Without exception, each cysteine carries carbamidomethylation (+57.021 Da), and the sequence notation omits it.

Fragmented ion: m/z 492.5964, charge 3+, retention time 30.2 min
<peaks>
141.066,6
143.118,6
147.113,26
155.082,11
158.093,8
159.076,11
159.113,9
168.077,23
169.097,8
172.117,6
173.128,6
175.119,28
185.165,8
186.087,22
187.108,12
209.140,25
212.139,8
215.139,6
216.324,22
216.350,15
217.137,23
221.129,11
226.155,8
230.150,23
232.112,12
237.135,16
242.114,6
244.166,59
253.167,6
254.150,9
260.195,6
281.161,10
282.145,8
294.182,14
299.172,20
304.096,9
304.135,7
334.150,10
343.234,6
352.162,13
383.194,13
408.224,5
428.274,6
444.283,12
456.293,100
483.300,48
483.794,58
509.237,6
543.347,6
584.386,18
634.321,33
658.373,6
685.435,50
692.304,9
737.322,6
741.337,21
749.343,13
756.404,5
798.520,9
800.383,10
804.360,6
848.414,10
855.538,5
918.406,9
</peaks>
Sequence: GPSVKGEYDVTVPK [0.90]
Theoretical neutral mass: 1474.7668 Da
Share of listed intensity explained: 14%
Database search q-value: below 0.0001
Source protein: AHNAK nucleoprotein (AHNAK, A0A3Q1NE82)
Protein's organism: Bos taurus
Neutral mass: 1474.767 Da
Stretches of unproven order: G1-P2, V4-Y8
Interpreted peaks:
m/z 147.113: y1
m/z 244.166: y2
m/z 343.234: y3
m/z 444.283: y4
m/z 543.347: y5
m/z 658.373: y6
m/z 155.082: b2
m/z 242.114: b3
m/z 226.155: y2-H2O

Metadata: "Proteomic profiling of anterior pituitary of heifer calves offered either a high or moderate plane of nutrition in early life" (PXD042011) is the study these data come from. Species: Bos taurus. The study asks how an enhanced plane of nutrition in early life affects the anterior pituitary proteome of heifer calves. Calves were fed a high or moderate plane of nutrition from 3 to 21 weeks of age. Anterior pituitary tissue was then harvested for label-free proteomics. The sample: material: anterior pituitary; time: 21 weeks of age. Proteins were cut into peptides with trypsin. Run on Q Exactive HF, fragmented with HCD.